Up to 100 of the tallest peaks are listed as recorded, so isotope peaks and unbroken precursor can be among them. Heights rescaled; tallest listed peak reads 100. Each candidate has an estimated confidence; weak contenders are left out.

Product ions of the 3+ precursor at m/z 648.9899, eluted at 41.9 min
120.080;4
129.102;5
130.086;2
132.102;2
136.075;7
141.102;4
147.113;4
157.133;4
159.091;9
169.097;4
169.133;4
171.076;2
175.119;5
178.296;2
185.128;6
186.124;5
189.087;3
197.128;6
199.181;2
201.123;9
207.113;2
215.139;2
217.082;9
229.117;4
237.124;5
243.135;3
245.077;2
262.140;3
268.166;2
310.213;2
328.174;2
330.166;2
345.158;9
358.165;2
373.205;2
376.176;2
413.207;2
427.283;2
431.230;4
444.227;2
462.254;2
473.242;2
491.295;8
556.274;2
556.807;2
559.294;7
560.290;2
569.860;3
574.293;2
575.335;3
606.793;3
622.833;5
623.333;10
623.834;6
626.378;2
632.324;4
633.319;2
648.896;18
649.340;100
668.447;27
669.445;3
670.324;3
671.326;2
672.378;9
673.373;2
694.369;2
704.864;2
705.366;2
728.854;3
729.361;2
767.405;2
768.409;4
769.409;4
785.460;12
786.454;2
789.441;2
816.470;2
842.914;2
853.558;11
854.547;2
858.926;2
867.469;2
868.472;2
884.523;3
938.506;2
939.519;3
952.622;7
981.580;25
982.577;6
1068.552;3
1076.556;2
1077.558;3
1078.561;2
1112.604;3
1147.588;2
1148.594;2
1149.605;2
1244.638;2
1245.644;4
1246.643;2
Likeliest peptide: K(cam)SMAASGNLGHTPFLDEL, 0.35
Precursor neutral mass: 1943.948 Da
Peak assignments: y1 at 132.102; y3 at 376.176; b11 2+ at 556.274; b12 2+ at 606.793; b14 2+ at 728.854; b16 2+ at 842.914; y2-H2O at 243.135; y3-H2O at 358.165; b4-H2O 2+ at 229.117; F immonium at 120.080; b14 2+ iso1 at 729.361

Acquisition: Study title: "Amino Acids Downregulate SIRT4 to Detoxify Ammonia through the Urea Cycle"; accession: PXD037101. The sample comes from Mus musculus. Conditions of this sample: material: liver; extract: carbamyl-lysine peptide immunoenrichment. enzyme=trypsin. How were the spectra acquired? On Orbitrap Fusion Lumos, using HCD.